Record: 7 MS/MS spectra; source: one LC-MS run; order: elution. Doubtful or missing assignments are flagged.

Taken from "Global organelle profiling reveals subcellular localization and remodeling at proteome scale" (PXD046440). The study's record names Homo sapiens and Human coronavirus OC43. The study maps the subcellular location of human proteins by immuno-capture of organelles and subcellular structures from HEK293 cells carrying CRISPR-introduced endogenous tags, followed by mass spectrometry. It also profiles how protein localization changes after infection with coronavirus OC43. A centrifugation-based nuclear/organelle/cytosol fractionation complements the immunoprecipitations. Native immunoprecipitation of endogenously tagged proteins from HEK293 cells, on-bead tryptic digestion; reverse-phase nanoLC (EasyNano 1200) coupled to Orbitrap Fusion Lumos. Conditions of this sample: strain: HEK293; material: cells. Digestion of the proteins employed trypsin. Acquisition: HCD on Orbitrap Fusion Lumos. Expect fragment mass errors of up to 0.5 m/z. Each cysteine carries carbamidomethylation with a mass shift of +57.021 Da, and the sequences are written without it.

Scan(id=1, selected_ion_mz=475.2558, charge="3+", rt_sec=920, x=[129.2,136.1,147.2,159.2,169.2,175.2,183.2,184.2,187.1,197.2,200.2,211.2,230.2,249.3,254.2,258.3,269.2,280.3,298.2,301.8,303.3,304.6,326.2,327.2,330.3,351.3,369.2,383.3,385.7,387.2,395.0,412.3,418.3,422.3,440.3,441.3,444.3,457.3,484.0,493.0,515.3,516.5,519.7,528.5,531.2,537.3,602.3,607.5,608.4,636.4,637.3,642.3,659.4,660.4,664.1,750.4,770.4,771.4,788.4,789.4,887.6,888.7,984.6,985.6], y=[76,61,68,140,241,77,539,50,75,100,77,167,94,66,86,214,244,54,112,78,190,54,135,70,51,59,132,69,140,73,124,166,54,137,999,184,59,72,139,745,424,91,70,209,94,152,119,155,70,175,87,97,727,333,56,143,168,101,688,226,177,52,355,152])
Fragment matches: {"y1": 147.2, "y2": 303.3, "y3": 418.3, "y4": 515.3, "y4^2": 258.3, "y5": 602.3, "y5^2": 301.8, "y6": 659.4, "y6^2": 330.3, "y7": 788.4, "y7^2": 395.0, "y8": 887.6, "y8^2": 444.3, "y9": 984.6, "y9^2": 493.0, "y10^2": 528.5, "y12^2": 607.5, "y13^2": 664.1, "b2": 211.2, "b3": 298.2, "b4": 369.2, "b5": 440.3, "b6": 537.3, "b7": 636.4, "b8^2": 383.3, "y1-18": 129.2, "y6-17": 642.3, "y7-18": 770.4, "y7-18^2": 385.7, "b3-18": 280.3, "b4-18": 351.3, "b5-18": 422.3, "a2": 183.2, "b5 13C": 441.3, "y4 13C": 516.5, "b7 13C": 637.3, "y6 13C": 660.4, "y7-18 13C": 771.4, "y7 13C": 789.4, "y8 13C": 888.7, "y9 13C": 985.6}
Rank 1: PLSAAPVEGSPDRK, 0.99
Mods: none
Precursor mass error: -0.8 ppm
Taxon: Homo sapiens

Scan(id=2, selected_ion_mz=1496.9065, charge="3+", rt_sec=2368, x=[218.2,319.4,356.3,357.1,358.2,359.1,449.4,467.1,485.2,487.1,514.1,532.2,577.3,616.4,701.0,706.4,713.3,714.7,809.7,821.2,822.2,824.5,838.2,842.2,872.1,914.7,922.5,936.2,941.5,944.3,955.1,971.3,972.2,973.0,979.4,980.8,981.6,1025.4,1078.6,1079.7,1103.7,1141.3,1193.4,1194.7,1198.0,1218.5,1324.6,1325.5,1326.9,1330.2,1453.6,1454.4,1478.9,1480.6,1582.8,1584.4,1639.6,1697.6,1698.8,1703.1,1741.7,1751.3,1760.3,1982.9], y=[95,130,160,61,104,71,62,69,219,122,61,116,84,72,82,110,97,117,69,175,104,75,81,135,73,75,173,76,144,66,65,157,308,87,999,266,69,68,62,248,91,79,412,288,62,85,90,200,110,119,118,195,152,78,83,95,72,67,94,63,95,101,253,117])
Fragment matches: {"y4": 449.4, "y11": 1194.7, "y12": 1325.5, "y13": 1454.4, "y15": 1698.8, "b3": 358.2, "b4": 487.1, "b6": 713.3, "b7": 842.2, "b8": 971.3, "b16^2": 922.5, "b25^2": 1453.6, "b27^2": 1582.8, "b13-18": 1480.6}
Rank 1: VEEEPEEEPEETAEDTTEDTEQDEDEEMDVGTDEEEETA, 0.90
Mods: none
Precursor mass error: +7.9 ppm
Taxon: Homo sapiens

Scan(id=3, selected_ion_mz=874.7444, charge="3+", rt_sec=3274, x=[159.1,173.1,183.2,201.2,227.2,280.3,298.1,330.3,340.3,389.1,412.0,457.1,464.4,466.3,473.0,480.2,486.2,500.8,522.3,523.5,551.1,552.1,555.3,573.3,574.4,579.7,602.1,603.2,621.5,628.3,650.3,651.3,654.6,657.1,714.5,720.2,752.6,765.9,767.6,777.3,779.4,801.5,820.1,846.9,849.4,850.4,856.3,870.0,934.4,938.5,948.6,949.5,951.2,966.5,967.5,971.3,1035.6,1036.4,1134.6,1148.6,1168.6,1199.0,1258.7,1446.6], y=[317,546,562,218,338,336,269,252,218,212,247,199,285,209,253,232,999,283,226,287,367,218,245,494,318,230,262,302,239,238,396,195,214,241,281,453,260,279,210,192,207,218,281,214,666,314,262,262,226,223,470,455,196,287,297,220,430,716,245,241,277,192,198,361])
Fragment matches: {"y3": 389.1, "y4": 486.2, "y5": 573.3, "y6": 720.2, "y7": 849.4, "y8": 948.6, "y9": 1035.6, "y19^2": 1036.4, "b5": 551.1, "b6": 650.3, "b10": 966.5, "y5-18": 555.3, "y12-18^2": 714.5, "a10": 938.5, "Imm-W": 159.1, "b6 13C": 651.3, "y7 13C": 850.4}
Rank 1: WGPPLVDGGSPISCYSVEM[Oxidation]SPIEK as its M+1 isotope, 0.90
Mods: oxidation on M19
Taxon: Homo sapiens

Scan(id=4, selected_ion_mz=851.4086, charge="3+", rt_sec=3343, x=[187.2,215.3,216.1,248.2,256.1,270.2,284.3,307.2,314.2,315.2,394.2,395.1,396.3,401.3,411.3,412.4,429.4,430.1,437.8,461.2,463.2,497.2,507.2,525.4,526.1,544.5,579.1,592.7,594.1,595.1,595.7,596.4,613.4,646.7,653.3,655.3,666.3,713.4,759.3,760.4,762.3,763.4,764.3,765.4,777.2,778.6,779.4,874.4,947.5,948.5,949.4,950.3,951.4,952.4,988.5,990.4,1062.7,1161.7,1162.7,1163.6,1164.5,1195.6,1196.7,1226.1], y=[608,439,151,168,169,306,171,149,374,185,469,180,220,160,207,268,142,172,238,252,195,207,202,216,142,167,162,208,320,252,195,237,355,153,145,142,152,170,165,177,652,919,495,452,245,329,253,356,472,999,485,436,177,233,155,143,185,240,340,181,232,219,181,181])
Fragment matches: {"y2": 248.2, "y3": 411.3, "y5": 653.3, "y8": 952.4, "y10": 1195.6, "y11^2": 655.3, "b3^2": 215.3, "b5": 613.4, "a3": 401.3, "y10 13C": 1196.7}
Rank 1: QWNLASPSEETLNEGEILEYTK as its M+1 isotope, 0.70; QWNLASPSEETLN[Deamidated]EGEILEYTK, 0.20
A deamidated peptide is hard to tell from a heavier isotope of the unmodified one.
Taxon: Homo sapiens

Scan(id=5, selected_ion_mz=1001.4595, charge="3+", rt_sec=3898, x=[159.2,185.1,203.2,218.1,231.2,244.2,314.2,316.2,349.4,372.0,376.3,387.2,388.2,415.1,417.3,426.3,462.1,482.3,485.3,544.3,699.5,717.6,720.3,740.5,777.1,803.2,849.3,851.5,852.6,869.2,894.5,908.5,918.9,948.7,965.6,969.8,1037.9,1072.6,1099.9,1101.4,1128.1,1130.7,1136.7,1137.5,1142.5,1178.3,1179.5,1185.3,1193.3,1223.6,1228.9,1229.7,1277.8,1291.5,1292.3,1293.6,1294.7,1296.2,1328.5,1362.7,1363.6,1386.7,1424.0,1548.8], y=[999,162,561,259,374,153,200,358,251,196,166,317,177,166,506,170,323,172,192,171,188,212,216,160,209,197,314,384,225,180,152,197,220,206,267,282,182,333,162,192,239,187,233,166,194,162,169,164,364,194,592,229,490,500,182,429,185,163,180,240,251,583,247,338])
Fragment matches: {"y2": 218.1, "y3": 349.4, "y4": 462.1, "y6": 720.3, "y7": 849.3, "y8": 948.7, "y11": 1291.5, "y12": 1362.7, "y13": 1548.8, "y16^2": 965.6, "y18^2": 1072.6, "y20^2": 1193.3, "y21^2": 1228.9, "y22^2": 1293.6, "y23^2": 1386.7, "b2": 231.2, "b3": 417.3, "y19-18^2": 1128.1, "a2": 203.2, "Imm-W": 159.2, "y11 13C": 1292.3, "y12 13C": 1363.6}
Rank 1: TEWEALELTDHQ[Deamidated]WALDDVEEELMAK, 0.85
Mods: deamidation on Q12
Precursor mass error: +0.9 ppm
Taxon: Homo sapiens

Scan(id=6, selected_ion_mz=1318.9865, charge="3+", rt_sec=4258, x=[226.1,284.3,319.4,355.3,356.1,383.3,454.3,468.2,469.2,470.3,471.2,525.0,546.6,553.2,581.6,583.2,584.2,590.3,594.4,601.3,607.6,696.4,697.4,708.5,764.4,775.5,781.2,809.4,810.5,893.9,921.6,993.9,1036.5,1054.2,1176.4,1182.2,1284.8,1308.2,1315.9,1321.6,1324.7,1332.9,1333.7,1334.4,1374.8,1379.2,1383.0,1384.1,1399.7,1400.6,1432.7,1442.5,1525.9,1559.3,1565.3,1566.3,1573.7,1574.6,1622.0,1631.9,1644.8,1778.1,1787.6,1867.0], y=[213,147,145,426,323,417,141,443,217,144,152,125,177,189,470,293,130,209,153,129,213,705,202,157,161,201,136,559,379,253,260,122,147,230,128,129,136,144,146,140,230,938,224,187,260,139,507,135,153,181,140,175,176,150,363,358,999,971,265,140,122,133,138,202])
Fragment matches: {"y9": 1036.5, "y12": 1399.7, "y23^2": 1284.8, "y24^2": 1332.9, "y25^2": 1383.0, "y28^2": 1573.7, "b4": 454.3, "b5": 583.2, "b6": 696.4, "b7": 809.4, "b18^2": 993.9, "y16^2 or y8": 921.6, "b5 13C": 584.2, "b6 13C": 697.4, "b7 13C": 810.5}
Rank 1: LDPQELLPWVVPN[Deamidated]NQGIAQEEALHLIDEMDLNGDK, 0.20; LDPQELLPWVVPNNQ[Deamidated]GIAQEEALHLIDEMDLNGDK, 0.20; LDPQELLPWVVPNNQGIAQ[Deamidated]EEALHLIDEMDLNGDK, 0.20; LDPQELLPWVVPNN[Deamidated]QGIAQEEALHLIDEMDLNGDK, 0.20
Too few site-determining ions to place the modification firmly.

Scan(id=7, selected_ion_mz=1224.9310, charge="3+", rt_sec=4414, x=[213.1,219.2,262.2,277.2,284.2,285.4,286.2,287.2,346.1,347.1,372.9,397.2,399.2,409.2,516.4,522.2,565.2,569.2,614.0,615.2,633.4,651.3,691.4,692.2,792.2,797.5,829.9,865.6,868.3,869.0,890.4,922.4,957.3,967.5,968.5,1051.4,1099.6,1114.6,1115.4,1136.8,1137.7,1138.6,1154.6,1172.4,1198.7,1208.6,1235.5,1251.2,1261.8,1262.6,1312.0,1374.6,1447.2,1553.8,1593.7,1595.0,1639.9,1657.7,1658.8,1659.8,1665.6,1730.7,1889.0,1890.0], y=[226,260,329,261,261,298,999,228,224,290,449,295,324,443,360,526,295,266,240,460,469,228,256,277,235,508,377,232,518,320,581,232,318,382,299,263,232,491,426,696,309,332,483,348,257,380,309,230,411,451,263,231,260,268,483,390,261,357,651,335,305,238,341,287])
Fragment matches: {"y2": 262.2, "y3": 409.2, "y4": 522.2, "y6": 797.5, "y7": 868.3, "y8": 967.5, "y9": 1114.6, "y10": 1261.8, "y11": 1374.6, "y14": 1657.7, "y16": 1889.0, "y18^2": 1051.4, "y27^2": 1593.7, "b3": 286.2, "b4": 399.2, "b6": 633.4, "b8": 890.4, "b10": 1136.8, "y14-18": 1639.9, "b14-17": 1553.8, "y25-18^2 or y25-17^2": 1447.2, "y8 13C": 968.5, "y9 13C": 1115.4, "b10 13C": 1137.7, "y16 13C": 1890.0}
Rank 1: DGLISFQEFVAFESVLCAPDALFM[Oxidation]VAFQLFDK as its M+2 isotope, 0.90; DGLISFQ[Deamidated]EFVAFESVLCAPDALFM[Oxidation]VAFQLFDK as its M+1 isotope, 0.10
A deamidated peptide is hard to tell from a heavier isotope of the unmodified one.
Mods: oxidation on M24
Taxon: Homo sapiens